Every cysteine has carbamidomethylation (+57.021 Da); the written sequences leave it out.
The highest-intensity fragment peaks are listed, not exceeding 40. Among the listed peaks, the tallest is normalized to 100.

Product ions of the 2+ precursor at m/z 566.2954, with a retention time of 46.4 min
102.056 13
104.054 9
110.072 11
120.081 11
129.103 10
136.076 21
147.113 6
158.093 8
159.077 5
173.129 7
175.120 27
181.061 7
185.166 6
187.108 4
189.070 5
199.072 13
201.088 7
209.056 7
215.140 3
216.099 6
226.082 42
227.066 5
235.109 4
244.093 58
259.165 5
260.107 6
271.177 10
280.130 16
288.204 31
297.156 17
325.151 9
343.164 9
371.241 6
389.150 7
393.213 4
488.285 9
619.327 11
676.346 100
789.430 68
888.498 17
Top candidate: ENVIGMAEIR (very high)
Modified residues: none; Molecular formula: C47H82N14O16S; Explained intensity: 74%; Bond coverage: 7 of 9; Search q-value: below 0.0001; From protein: Translation initiation factor IF-2 (infB, A0AA87TFZ0); Protein positions: 786-795; Order not fixed by the main ion series: E1-N2, A7-E8
Peak annotations:
102.056 13 a1
104.054 9 immonium M
110.072 11 ?
120.081 11 ?
129.103 10 ?
136.076 21 ?
147.113 6 ?
158.093 8 y1-NH3
159.077 5 ?
173.129 7 ?
175.120 27 y1
181.061 7 ?
185.166 6 ?
187.108 4 ?
189.070 5 int GM
199.072 13 ?
201.088 7 int AE
209.056 7 ?
215.140 3 ?
216.099 6 a2
226.082 42 b2-H2O
227.066 5 b2-NH3
235.109 4 ?
244.093 58 b2
259.165 5 ?
260.107 6 int GMA
271.177 10 y2-NH3
280.130 16 ?
288.204 31 y2
297.156 17 ?
325.151 9 b3-H2O
343.164 9 b3
371.241 6 ?
389.150 7 int GMAE
393.213 4 ?
488.285 9 y4
619.327 11 y5
676.346 100 y6
789.430 68 y7
888.498 17 y8

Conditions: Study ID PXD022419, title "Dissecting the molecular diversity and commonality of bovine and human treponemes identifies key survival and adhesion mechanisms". Recorded for this sample: material: cell pellet. Peptides were generated by digestion with trypsin. Instrument used: Q Exactive.